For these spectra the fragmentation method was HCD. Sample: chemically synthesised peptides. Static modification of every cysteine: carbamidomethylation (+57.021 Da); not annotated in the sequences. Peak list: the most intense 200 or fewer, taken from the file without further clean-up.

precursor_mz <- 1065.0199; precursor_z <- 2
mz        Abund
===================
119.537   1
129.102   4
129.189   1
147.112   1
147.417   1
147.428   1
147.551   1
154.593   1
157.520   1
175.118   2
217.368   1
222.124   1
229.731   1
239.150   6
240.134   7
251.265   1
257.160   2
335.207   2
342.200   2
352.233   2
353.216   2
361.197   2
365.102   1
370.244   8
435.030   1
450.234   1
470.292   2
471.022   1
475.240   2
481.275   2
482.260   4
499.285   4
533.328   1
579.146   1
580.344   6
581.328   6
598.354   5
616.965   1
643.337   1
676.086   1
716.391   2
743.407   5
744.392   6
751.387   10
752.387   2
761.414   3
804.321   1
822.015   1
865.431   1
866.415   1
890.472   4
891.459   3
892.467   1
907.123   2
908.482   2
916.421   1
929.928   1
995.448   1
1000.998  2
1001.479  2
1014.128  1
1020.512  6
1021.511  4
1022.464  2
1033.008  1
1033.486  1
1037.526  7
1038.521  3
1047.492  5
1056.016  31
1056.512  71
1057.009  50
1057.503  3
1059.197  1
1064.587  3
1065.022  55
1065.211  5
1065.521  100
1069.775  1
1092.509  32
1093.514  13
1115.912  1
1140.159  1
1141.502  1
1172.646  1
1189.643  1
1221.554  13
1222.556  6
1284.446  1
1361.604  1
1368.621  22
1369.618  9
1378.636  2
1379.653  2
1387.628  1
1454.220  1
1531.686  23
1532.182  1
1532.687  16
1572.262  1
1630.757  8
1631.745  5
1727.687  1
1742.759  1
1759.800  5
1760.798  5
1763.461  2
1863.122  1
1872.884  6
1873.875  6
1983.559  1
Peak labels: parent++ 13C at 1065.521 | parent-NH3++ at 1056.512 | parent++ at 1065.022 | parent-NH3++ 13C at 1057.009 | y8 at 1092.509 | parent-H2O++ at 1056.016 | y11 at 1531.686 | y10 at 1368.621 | y11 13C at 1532.687 | y8 13C at 1093.514 | y9 at 1221.554 | y5 at 751.387 | y10 13C at 1369.618 | y12 at 1630.757 | b3 at 370.244 | b8 at 1037.526 | b2-NH3 at 240.134 | b5-H2O at 580.344 | y14 13C at 1873.875 | b2-H2O at 239.150 | b5-NH3 at 581.328 | b6-NH3 at 744.392 | y9 13C at 1222.556 | b8-NH3 at 1020.512 | y14 at 1872.884 | y13 at 1759.800 | b5 at 598.354 | b6-H2O at 743.407 | y13 13C at 1760.798 | b4-NH3 at 482.260 | b4 at 499.285 | b7-H2O at 890.472 | b8-NH3 13C at 1021.511 | parent-NH3++ 13C2 at 1057.503 | b6 at 761.414 | b7-NH3 at 891.459 | b8 13C at 1038.521 | b7 at 908.482 | b2 at 257.160 | y3 at 475.240 | b3-NH3 at 353.216 | y1 at 175.118 | y5 13C at 752.387 | b11 at 1378.636 | y2 at 361.197 | b3-H2O at 352.233 | y15++ at 1000.998 | b4-H2O at 481.275 | internal-LEV at 342.200 | y13-NH3 at 1742.759 | y6 at 866.415 | b11-NH3 at 1361.604 | b7-NH3 13C at 892.467 | y7 at 995.448
Hits:
1) QKLEVYFEPEDYLNWR | 99%
Formula: C100H141N23O29
Precursor mass error: -0.6 ppm
Bonds covered: 14 of 15
Order not fixed by the main ion series: Y12-L13